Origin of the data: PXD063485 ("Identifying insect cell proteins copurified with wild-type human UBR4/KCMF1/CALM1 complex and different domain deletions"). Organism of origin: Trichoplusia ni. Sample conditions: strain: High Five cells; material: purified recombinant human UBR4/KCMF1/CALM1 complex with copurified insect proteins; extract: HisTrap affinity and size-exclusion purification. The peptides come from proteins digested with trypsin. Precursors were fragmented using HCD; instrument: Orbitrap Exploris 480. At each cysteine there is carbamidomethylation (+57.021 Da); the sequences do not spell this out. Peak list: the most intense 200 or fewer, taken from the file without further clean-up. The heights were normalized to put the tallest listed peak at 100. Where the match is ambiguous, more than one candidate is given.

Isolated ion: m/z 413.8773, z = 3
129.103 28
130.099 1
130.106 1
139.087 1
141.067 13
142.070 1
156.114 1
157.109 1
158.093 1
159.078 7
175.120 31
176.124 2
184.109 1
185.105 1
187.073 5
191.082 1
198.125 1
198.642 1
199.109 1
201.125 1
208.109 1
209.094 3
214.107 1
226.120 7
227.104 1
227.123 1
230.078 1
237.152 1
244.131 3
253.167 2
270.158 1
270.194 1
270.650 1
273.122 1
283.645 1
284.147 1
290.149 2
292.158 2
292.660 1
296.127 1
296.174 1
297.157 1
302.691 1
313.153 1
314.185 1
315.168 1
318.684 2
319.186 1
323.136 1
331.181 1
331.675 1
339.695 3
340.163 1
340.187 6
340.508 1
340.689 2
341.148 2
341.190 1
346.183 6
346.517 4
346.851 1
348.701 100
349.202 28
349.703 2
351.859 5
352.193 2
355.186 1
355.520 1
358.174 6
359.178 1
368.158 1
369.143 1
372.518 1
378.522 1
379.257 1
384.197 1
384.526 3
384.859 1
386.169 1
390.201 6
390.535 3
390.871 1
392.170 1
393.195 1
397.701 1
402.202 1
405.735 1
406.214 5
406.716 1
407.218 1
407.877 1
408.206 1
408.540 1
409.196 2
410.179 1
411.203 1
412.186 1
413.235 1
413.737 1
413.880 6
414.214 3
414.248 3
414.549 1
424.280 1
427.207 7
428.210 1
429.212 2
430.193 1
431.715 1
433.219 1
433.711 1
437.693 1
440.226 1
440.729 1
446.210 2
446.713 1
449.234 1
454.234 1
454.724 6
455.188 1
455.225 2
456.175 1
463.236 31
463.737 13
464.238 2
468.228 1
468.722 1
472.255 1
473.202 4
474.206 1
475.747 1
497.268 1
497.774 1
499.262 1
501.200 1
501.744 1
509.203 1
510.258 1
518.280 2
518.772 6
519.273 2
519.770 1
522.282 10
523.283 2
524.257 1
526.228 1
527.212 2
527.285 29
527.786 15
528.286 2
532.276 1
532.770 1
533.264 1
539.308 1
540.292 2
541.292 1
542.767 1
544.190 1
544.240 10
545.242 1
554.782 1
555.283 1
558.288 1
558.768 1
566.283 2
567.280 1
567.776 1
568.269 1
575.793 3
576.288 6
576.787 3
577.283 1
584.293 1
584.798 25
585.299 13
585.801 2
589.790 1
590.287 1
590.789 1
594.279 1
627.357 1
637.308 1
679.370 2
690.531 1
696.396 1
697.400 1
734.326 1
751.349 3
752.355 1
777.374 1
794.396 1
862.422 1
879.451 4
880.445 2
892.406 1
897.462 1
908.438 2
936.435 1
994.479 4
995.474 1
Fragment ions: 175.120 y1, 290.149 y2, 427.207 y3, 214.107 y3^2, 292.158 y4^2, 696.396 y5, 348.701 y5^2, 406.214 y6^2, 463.236 y7^2, 527.285 y8^2, 351.859 y8^3, 584.798 y9^2, 390.201 y9^3, 187.073 b2, 315.168 b3, 429.212 b4, 544.240 b5, 475.747 b8^2, 533.264 b9^2, 157.109 y1-H2O, 158.093 y1-NH3, 273.122 y2-NH3, 409.196 y3-H2O, 410.179 y3-NH3, 566.283 y4-NH3, 283.645 y4-NH3^2, 679.370 y5-NH3, 339.695 y5-H2O^2, 340.187 y5-NH3^2, 794.396 y6-NH3, 397.701 y6-NH3^2, 908.438 y7-NH3, 454.234 y7-H2O^2, 454.724 y7-NH3^2, 518.280 y8-H2O^2, 518.772 y8-NH3^2, 575.793 y9-H2O^2, 576.288 y9-NH3^2, 297.157 b3-H2O, 411.203 b4-H2O, 412.186 b4-NH3, 526.228 b5-H2O, 527.212 b5-NH3, 524.257 b9-H2O^2, 159.078 a2, 407.877 parent-H2O^3, 408.206 parent-NH3^3, 413.880 parent^3, 230.078 internal ND, 244.131 internal DK, 270.194 internal IR, 358.174 internal DKN, 473.202 internal DKND, 499.262 internal NDIR, 522.282 internal DIRH, 176.124 y1 isotope, 292.660 y4^2 isotope, 340.689 y5-NH3^2 isotope, 341.190 y5-NH3^2 2nd isotope, 349.202 y5^2 isotope, 349.703 y5^2 2nd isotope, 352.193 y8^3 isotope, 359.178 internal DKN isotope, 390.535 y9^3 isotope, 390.871 y9^3 2nd isotope, 406.716 y6^2 isotope, 407.218 y6^2 2nd isotope, 408.540 parent-NH3^3 isotope, 414.214 parent^3 isotope, 414.549 parent^3 2nd isotope, 428.210 y3 isotope, 455.225 y7-NH3^2 isotope, 463.737 y7^2 isotope, 464.238 y7^2 2nd isotope, 474.206 internal DKND isotope, 519.273 y8-NH3^2 isotope, 519.770 y8-NH3^2 2nd isotope, 523.283 internal DIRH isotope, 527.786 y8^2 isotope, 528.286 y8^2 2nd isotope, 545.242 b5 isotope, 576.787 y9-NH3^2 isotope, 577.283 y9-NH3^2 2nd isotope, 585.299 y9^2 isotope, 585.801 y9^2 2nd isotope, 697.400 y5 isotope
Top hit: ADKNDIRHDR, confident, 99%
Calculated mass: 1238.6116 Da | Explained intensity: 75% | Backbone bonds with an ion: 9 of 9 | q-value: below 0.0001 | Protein match: Uncharacterized protein LOC113496134 (LOC113496134, A0A7E5VRY9) | Location: 910-919 | Protein's organism: Trichoplusia ni